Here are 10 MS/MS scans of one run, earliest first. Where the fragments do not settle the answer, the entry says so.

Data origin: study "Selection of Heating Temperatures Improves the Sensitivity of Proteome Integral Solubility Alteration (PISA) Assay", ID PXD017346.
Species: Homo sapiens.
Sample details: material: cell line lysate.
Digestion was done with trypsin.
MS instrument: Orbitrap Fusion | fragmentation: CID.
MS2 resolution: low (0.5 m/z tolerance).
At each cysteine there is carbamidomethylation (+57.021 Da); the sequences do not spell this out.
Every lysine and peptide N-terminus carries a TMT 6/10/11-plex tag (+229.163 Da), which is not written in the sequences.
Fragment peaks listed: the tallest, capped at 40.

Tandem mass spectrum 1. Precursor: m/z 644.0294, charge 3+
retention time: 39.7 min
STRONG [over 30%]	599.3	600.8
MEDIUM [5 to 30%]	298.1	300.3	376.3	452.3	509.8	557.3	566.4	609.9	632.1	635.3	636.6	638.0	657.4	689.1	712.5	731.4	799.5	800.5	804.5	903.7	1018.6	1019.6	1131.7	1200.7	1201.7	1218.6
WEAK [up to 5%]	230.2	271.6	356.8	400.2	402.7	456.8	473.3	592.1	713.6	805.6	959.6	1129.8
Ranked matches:
  ISMQDVDLSLGS[Dehydrated]PK - 0.90
Error: +0.9 ppm
Organism: Homo sapiens
Peaks accounted for: 300.3 is y4++; 356.8 is y5++; 376.3 is y1; 400.2 is y6++; 452.3 is b6++; 456.8 is y7++; 473.3 is y2; 509.8 is b7++; 557.3 is b8-H2O++; 566.4 is b8++; 599.3 is y4; 600.8 is b9-H2O++; 609.9 is b9++; 638.0 is precursor-H2O+++; 657.4 is b10-H2O++; 712.5 is y5; 713.6 is y5 iso1; 799.5 is y6; 800.5 is y6 iso1; 804.5 is b5; 805.6 is b5 iso1; 1018.6 is b7; 1019.6 is b7 iso1; 1131.7 is b8; 1200.7 is b9-H2O; 1218.6 is b9

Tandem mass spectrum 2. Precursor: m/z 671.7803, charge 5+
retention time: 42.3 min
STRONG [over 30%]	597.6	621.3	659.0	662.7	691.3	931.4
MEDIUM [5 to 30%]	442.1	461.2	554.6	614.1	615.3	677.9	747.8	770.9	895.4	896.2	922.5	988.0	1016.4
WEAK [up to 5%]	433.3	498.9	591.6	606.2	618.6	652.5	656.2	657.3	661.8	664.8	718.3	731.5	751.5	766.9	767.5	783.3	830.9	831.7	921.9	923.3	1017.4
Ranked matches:
  LAVEQLQSHPEAQEALGPPLNIHYLK at M+1 - 0.85
  LAVEQLQSHPEAQEALGPPLN[Deamidated]IHYLK - 0.05
Organism: Homo sapiens
Peaks accounted for for the first candidate: 652.5 is y3; 662.7 is y9++; 691.3 is y10++; 731.5 is b11++; 747.8 is y11++; 830.9 is b13++; 895.4 is b14++; 931.4 is b15++; 1016.4 is b17++ or y6

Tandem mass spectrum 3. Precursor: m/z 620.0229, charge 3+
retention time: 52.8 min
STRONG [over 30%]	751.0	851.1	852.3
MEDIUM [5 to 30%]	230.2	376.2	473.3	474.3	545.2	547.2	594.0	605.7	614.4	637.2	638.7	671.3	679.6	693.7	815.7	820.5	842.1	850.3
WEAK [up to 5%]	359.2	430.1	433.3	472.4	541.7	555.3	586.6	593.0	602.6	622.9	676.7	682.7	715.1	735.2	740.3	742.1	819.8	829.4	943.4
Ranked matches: no confident match

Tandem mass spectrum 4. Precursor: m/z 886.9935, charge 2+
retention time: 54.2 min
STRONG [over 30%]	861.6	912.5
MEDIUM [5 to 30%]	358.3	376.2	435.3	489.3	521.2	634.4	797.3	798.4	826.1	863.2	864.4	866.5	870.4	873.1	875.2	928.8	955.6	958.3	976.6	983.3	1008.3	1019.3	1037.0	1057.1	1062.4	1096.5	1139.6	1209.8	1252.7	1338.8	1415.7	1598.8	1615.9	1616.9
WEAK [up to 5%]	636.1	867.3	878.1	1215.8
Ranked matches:
  GAYIYN[Deamidated]ALIEFIR - 0.99
Error: +0.7 ppm
Organism: Homo sapiens
Peaks accounted for: 358.3 is b2; 435.3 is y3; 521.2 is b3; 634.4 is b4; 797.3 is b5; 798.4 is b5 iso1; 861.6 is y7; 878.1 is precursor-H2O++; 912.5 is b6; 955.6 is a7; 958.3 is y8-H2O; 976.6 is y8; 983.3 is b7; 1096.5 is b8; 1139.6 is y9; 1209.8 is b9; 1252.7 is y10; 1338.8 is b10; 1415.7 is y11; 1598.8 is b12

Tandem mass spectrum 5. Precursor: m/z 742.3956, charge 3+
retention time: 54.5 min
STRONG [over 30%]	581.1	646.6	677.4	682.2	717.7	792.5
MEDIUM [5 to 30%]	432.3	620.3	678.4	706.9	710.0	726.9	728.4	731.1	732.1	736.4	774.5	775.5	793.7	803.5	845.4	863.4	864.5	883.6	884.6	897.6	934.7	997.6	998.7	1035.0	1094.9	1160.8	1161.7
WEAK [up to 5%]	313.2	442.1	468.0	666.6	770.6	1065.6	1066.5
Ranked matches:
  LNLEAINYMAADGD[Dehydrated]FK - 0.80
  LNLEAINYMAAD[Dehydrated]GDFK - 0.05
Organism: Homo sapiens
Peaks accounted for for the first candidate: 432.3 is y6++; 468.0 is y7++; 581.1 is b8++; 620.3 is y3; 646.6 is b9++; 677.4 is y4; 678.4 is y4 iso1; 682.2 is b10++; 717.7 is b11++; 728.4 is y11++; 736.4 is precursor-H2O+++; 770.6 is b5; 774.5 is y5-H2O; 792.5 is y5; 793.7 is y5 iso1; 803.5 is b13++; 845.4 is y6-H2O; 863.4 is y6; 864.5 is y6 iso1; 883.6 is b6; 884.6 is b6 iso1; 997.6 is b7; 1065.6 is y8; 1160.8 is b8; 1161.7 is b8 iso1

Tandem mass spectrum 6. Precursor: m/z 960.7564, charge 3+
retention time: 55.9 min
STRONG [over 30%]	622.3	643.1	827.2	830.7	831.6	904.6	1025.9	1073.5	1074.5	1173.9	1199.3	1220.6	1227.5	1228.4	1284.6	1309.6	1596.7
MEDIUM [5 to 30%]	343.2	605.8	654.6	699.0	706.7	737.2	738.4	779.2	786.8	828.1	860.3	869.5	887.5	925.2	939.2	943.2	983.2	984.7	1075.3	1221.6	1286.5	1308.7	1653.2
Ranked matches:
  LCTPEGWFSCQGPFDMDSCLSR at M+1 - 0.99
Organism: Homo sapiens
Peaks accounted for: 343.2 is b1; 622.3 is y5; 643.1 is y11++; 654.6 is b9++; 706.7 is y12++; 737.2 is y6; 786.8 is y13++; 827.2 is b12++; 830.7 is y14++; 869.5 is b6-H2O; 887.5 is b6; 1073.5 is b7; 1074.5 is b7 iso1; 1220.6 is b8; 1221.6 is b8 iso1; 1227.5 is y10; 1228.4 is y10 iso1; 1284.6 is y11; 1309.6 is b20++

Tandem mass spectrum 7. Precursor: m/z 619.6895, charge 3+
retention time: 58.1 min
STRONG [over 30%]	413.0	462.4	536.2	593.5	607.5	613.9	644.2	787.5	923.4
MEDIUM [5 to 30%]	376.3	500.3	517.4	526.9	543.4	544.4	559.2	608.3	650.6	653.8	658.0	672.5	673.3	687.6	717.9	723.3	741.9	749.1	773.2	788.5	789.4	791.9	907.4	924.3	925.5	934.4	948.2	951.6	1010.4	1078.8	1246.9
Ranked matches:
  VMVLDFVT[Dehydrated]PTPLGTR - 0.60
  VMVLDFVTPT[Dehydrated]PLGTR - 0.25
Organism: Homo sapiens
Peaks accounted for for the first candidate: 413.0 is y8++; 462.4 is y9++; 517.4 is b7++; 526.9 is y10-H2O++; 536.2 is y10++; 543.4 is y5; 559.2 is b3 or b8++; 593.5 is y11++; 607.5 is b9++; 613.9 is precursor-H2O+++; 644.2 is y6; 658.0 is b10++; 672.5 is b4; 787.5 is b5; 788.5 is b5 iso1; 791.9 is b13++; 923.4 is y9; 924.3 is y9 iso1; 934.4 is b6

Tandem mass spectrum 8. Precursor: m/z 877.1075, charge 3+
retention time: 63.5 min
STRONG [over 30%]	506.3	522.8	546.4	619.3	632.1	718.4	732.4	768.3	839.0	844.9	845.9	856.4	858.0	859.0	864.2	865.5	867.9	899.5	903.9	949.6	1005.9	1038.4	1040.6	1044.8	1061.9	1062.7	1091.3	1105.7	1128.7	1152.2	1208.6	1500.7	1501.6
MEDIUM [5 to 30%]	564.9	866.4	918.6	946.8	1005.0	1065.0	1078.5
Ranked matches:
  NQFVSLGSMCFPEAVLLSDER at M+1 - 0.90
Organism: Homo sapiens
Peaks accounted for: 506.3 is y4; 564.9 is y10++; 619.3 is y5 or b3; 718.4 is b4 or y12++; 732.4 is y6; 856.4 is y15++; 864.2 is b13++; 899.5 is b14++; 918.6 is b6; 946.8 is y17-H2O++; 1005.0 is y18++ or b16++; 1061.9 is b17++; 1062.7 is b8; 1105.7 is b18++; 1128.7 is y10; 1500.7 is b11; 1501.6 is b11 iso1

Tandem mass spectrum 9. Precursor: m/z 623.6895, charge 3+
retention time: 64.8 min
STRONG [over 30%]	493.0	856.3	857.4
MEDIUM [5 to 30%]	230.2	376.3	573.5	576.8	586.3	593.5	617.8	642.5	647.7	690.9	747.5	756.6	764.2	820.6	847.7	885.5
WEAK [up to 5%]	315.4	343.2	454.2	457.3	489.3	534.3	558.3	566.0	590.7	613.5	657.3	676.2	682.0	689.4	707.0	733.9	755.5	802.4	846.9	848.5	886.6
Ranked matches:
  INEAVECLLSLK with a sodium ion in place of a proton (+21.982 Da) (unlocalised) - 0.90
Organism: Homo sapiens
Peaks accounted for: 343.2 is b1; 376.3 is y1; 454.2 is b6++; 457.3 is b2; 489.3 is y2; 534.3 is b7++; 586.3 is b3; 590.7 is b8++; 617.8 is precursor-H2O+++; 642.5 is y9++; 657.3 is b4; 689.4 is y4; 690.9 is b10++; 707.0 is y10++; 747.5 is b11++; 764.2 is y11++; 802.4 is y5

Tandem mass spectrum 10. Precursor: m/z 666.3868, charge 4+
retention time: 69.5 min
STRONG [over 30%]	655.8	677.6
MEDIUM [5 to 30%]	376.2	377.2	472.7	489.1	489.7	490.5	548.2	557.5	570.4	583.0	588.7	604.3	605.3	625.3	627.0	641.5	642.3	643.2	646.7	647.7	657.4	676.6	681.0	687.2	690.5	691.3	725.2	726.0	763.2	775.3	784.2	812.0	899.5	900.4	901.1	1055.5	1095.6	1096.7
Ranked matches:
  NILPMTPVWAPVPNLNADLK at M+1 - 0.90
Organism: Homo sapiens
Peaks accounted for: 376.2 is y1; 377.2 is y1 iso1; 557.5 is y8++; 570.4 is b3; 604.3 is y3; 605.3 is y3 iso1; 641.5 is b9++; 655.8 is y10++; 657.4 is y4-H2O; 784.2 is y12++; 899.5 is b6; 900.4 is b6 iso1